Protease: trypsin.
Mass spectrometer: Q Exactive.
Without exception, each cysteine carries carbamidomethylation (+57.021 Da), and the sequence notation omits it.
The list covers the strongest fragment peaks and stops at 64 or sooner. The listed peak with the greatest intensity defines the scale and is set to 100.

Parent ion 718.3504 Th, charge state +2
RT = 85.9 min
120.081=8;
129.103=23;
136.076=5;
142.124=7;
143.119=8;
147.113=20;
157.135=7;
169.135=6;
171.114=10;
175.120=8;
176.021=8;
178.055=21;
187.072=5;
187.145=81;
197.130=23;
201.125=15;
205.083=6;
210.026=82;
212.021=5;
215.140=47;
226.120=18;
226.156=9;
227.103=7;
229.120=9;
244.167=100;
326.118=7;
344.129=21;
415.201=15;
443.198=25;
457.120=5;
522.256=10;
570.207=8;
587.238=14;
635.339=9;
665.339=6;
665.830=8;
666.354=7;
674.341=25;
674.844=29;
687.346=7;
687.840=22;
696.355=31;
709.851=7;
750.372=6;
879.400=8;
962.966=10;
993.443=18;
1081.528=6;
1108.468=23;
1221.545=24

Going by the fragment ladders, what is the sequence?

Precursor neutral mass is 1434.686 Da (m/z 718.3504, charge state 2+).

y ladder from the C-terminus, baseline water + proton = 19.018:
y1 147.113: +128.095 = K
y2 244.167: +97.054 = P
y4 522.256: +278.089 = tentatively D + Y, or F + M, or M + M(+15.99), order unknown
y5 635.339: +113.083 = L/I
y6 750.372: +115.033 = D
y7 879.400: +129.028 = E
y8 993.443: +114.043 = N
y9 1108.468: +115.025 = D
y10 1221.545: +113.077 = L/I
Beyond the last y ion, up to the whole peptide (MH+): 214.15 = tentatively L/I + T, order unknown

That gives <214.15>LDNEDL<278.089>PK; these steps do not settle the rest. L = Leu or Ile.

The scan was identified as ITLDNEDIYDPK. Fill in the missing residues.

Gap 214.15 -> IT (214.132)
Gap 278.089 -> YD (278.090)
Total: 1434.688 Da calculated, 1434.686 Da from the precursor.

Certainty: confident
Fragment matches: 244.167 y2, 187.145 a2, 215.140 b2, 1221.545 y10, 129.103 y1-H2O, 197.130 b2-H2O, 1108.468 y9, 147.113 y1, 993.443 y8, 201.125 internal LD-CO, 522.256 y4, 226.156 y2-H2O, 229.120 internal LD, 635.339 y5, 879.400 y7, 709.851 parent-NH3++, 750.372 y6, 136.076 immonium Y